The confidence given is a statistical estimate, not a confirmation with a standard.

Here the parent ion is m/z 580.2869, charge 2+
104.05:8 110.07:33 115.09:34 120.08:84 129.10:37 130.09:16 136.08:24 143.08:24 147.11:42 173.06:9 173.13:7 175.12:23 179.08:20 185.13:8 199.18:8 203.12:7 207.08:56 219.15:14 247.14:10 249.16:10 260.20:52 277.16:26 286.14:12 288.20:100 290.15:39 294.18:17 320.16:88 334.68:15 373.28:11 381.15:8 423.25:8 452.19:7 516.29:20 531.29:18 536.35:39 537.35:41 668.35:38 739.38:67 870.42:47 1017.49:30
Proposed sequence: (+43.01)-VFMAHQDLR 85% / something else 15%
Modifications: carbamylation on the N-terminus; Theoretical neutral mass: 1158.5604 Da; Share of listed intensity explained: 50%; Bond coverage: 7 of 8; Source protein: Histone-lysine N-methyltransferase EHMT1 (EHMT1, Q9H9B1); Organism: Homo sapiens
Assignments:
ion	m/z
imm(M)	104.05
imm(H)	110.07
a1	115.09
imm(F)	120.08
b1	143.08
y1	175.12
y2	288.20
b2	290.15
y5^2+	334.68
internal HQD	381.15
internal AHQD	452.19
y4	531.29
y5	668.35
y6	739.38
y7	870.42
y8	1017.49

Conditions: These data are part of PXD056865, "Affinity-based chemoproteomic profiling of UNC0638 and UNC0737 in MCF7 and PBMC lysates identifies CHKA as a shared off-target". Origin (species): Homo sapiens. Sample details: strain: MCF7; material: whole cell lysate; extract: affinity pull-down on immobilised UNC0965 (biotinylated UNC0638). Peptides were generated by digestion with trypsin. Acquisition was done on Q Exactive. These are deconvoluted peaks, so an ion of higher charge, the precursor included, can appear at its 1+ m/z.